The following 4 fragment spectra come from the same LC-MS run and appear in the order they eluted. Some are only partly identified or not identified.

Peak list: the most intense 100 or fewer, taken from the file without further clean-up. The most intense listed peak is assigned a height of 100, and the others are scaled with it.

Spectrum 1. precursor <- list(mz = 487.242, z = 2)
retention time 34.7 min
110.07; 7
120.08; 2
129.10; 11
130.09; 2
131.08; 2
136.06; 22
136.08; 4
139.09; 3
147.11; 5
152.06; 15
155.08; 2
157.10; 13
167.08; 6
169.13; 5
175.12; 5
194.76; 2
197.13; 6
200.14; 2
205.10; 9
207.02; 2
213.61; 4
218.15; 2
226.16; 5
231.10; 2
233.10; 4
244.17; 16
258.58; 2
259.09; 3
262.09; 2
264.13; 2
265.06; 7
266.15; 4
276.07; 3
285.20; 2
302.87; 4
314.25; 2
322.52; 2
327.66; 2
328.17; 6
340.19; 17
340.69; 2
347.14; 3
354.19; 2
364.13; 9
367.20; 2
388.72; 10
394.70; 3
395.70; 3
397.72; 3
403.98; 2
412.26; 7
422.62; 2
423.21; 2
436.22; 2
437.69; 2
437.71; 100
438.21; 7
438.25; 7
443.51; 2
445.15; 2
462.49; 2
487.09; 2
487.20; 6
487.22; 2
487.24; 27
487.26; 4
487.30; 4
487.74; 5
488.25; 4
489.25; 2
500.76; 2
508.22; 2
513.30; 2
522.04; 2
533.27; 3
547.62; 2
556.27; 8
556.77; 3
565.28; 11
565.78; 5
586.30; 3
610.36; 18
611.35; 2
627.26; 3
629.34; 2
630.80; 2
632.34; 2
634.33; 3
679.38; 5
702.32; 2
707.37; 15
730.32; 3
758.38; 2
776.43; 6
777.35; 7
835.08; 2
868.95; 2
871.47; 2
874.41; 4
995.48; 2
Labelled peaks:
mz,ion
147.11,y_1 +K
244.17,y_2 +P
412.26,y_4 +PA
513.30,y_5 +T
610.36,y_6 +P
777.35,y_7 +S[Phospho]
874.41,y_8 +P
437.71,y_8++
197.13,b_2 +VP
364.13,b_3 +S[Phospho]
730.32,b_7
129.10,y_1-H2O
130.09,y_1-NH3
226.16,y_2-H2O
679.38,y_7-H3PO4
340.19,y_7-H3PO4++
776.43,y_8-H3PO4
388.72,y_8-H3PO4++
266.15,b_3-H3PO4
632.34,b_7-H3PO4
169.13,a_2
702.32,a_7
487.24,parent++
265.06,int(PS[Phospho])
367.20,int(PTPA)
340.69,y_7-H3PO4++ iso1
438.21,y_8++ iso1
487.74,parent++ iso1
488.25,parent++ iso2
Leading candidate: VPS[Phospho]PTPAPK
Est. probability: 0.99
Other candidates: none close
Modified residues: phosphorylation on S3 | Matched intensity: 53% | From protein: Serine/arginine repetitive matrix protein 2 (SRRM2, Q9UQ35) | Position in protein: 2579-2587 | Precursor neutral mass: 972.469 Da

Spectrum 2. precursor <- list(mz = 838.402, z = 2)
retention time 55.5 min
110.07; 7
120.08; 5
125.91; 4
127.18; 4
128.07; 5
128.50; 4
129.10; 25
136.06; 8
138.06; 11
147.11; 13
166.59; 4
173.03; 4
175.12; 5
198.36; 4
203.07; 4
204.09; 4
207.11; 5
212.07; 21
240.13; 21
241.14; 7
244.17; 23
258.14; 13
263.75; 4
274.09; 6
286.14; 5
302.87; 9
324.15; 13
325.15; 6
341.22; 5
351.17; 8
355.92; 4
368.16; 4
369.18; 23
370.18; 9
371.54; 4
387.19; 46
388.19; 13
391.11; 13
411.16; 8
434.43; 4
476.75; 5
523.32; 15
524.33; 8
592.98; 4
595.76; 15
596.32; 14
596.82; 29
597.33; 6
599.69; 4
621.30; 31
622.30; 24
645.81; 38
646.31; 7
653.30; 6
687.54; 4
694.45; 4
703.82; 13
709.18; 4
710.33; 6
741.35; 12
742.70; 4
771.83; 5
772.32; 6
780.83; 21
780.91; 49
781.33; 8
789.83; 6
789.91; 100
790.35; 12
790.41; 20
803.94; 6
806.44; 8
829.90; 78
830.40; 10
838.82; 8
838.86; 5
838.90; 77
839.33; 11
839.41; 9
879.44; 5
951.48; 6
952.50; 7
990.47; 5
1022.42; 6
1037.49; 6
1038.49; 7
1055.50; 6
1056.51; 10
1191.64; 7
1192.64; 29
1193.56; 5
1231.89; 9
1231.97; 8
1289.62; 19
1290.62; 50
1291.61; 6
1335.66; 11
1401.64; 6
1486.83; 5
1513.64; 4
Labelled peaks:
mz,ion
147.11,y_1 +K
244.17,y_2 +P
411.16,y_3 +S[Phospho]
621.30,y_5 +PL
1289.62,y_12
258.14,b_2 +EK
387.19,b_3 +E
1055.50,b_10
129.10,y_1-H2O
523.32,y_5-H3PO4
1191.64,y_12-H3PO4
596.32,y_12-H3PO4++
1401.64,y_13-NH3
240.13,b_2-H2O
369.18,b_3-H2O
1037.49,b_10-H2O
241.14,b_2-H2O iso1
370.18,b_3-H2O iso1
388.19,b_3 iso1
524.33,y_5-H3PO4 iso1
622.30,y_5 iso1
1038.49,b_10-H2O iso1
Leading candidate: EKEPGEQASVPLS[Phospho]PK
Est. probability: 0.90
Other candidates: none close
Modified residues: phosphorylation on S13 | Matched intensity: 27% | From protein: Huntingtin (HTT, P42858) | Position in protein: 1187-1201 | Precursor neutral mass: 1674.789 Da

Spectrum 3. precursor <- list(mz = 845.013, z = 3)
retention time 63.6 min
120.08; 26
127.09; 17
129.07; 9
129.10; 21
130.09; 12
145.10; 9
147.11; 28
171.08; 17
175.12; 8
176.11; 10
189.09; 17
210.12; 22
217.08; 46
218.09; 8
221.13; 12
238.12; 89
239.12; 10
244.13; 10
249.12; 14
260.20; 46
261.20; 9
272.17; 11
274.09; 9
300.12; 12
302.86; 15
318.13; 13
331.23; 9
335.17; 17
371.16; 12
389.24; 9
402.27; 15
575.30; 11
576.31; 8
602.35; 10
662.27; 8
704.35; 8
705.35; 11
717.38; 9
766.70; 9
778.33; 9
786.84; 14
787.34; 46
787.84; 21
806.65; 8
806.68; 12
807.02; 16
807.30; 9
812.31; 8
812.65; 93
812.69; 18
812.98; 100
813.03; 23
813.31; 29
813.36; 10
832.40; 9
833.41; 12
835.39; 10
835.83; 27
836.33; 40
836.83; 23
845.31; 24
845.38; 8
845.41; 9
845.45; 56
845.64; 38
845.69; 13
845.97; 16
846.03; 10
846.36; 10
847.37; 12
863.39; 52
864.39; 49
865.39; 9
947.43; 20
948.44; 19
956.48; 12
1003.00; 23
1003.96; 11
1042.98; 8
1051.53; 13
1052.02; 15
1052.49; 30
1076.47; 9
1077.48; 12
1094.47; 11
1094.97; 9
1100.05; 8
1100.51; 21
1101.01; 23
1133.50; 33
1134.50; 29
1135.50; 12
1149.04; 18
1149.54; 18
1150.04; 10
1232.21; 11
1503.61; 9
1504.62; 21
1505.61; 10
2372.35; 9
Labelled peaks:
mz,ion
147.11,y_1 +K
260.20,y_2 +L
331.23,y_3 +A
402.27,y_4 +A
602.35,y_6 +AE
717.38,y_7 +D
832.40,y_8 +D
947.43,y_9 +D
1076.47,y_10 +E
1133.50,y_11 +G
835.83,y_16++
249.12,b_2 +FT
863.39,b_7
129.10,y_1-H2O
130.09,y_1-NH3
786.84,y_16-H3PO4++
221.13,a_2
835.39,a_7
120.08,F immonium
261.20,y_2 iso1
836.33,y_16++ iso1
836.83,y_16++ iso2
864.39,b_7 iso1
865.39,b_7 iso2
948.44,y_9 iso1
1077.48,y_10 iso1
1134.50,y_11 iso1
1135.50,y_11 iso2
Leading candidate: FTDKDQQPS[Phospho]GSEGEDDDAEAALK
Est. probability: 0.55
Other candidates: FTDKDQQPSGS[Phospho]EGEDDDAEAALK (prob. 0.45)
The site of the modification is ambiguous.
From protein: THUMP domain-containing protein 1 (THUMPD1, Q9NXG2) | Position in protein: 78-100 | Precursor neutral mass: 2532.017 Da

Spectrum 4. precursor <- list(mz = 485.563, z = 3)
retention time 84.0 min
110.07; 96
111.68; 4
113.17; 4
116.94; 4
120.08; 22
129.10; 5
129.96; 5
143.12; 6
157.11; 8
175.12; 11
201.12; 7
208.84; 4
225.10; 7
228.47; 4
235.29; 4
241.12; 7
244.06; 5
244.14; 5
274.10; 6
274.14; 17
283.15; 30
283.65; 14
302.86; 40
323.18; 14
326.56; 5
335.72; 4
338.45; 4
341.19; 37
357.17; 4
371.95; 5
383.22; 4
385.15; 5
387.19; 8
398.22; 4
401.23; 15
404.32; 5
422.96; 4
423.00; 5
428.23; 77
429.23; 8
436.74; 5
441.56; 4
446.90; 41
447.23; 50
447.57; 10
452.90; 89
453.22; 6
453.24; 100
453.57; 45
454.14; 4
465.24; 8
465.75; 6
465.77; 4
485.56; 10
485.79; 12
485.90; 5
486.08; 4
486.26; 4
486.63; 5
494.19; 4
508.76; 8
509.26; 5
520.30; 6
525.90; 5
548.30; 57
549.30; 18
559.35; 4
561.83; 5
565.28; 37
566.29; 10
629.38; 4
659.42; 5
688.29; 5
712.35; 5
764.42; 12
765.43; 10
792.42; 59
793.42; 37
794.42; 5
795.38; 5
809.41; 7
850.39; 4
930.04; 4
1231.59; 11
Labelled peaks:
mz,ion
175.12,y_1 +R
401.23,b_3 +RPF
548.30,b_4 +F
323.18,b_5++ +P
792.42,b_6 +F
465.24,b_7++ +H
508.76,b_8++ +S
157.11,y_1-H2O
244.14,y_2-H3PO4
341.19,y_3-H3PO4
428.23,y_4-H3PO4
565.28,y_5-H3PO4
283.15,y_5-H3PO4++
712.35,y_6-H3PO4
809.41,y_7-H3PO4
383.22,b_3-H2O
520.30,a_4
764.42,a_6
452.90,parent-H3PO4+++
485.56,parent+++
225.10,int(HS)
110.07,H immonium
120.08,F immonium
283.65,y_5-H3PO4++ iso1
429.23,y_4-H3PO4 iso1
453.24,parent-H3PO4+++ iso1
453.57,parent-H3PO4+++ iso2
465.75,b_7++ iso1
485.90,parent+++ iso1
509.26,b_8++ iso1
549.30,b_4 iso1
566.29,y_5-H3PO4 iso1
765.43,a_6 iso1
793.42,b_6 iso1
794.42,b_6 iso2
Leading candidate: RPFFPFHSPS[Phospho]R
Est. probability: 0.98
Other candidates: none close
Modified residues: phosphorylation on S10 | Matched intensity: 70% | From protein: Alpha-crystallin B chain (CRYAB, P02511) | Position in protein: 12-22 | Precursor neutral mass: 1453.667 Da

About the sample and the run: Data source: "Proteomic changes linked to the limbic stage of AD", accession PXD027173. Source species: Homo sapiens. Experimental condition: material: brain tissue, entorhinal cortex; clinical group: Alzheimer's disease (Braak stage III-IV); extract: Fe(III)-IMAC phosphopeptide enrichment. The peptides come from proteins digested with trypsin. Acquisition details: instrument Q Exactive HF, fragmentation HCD.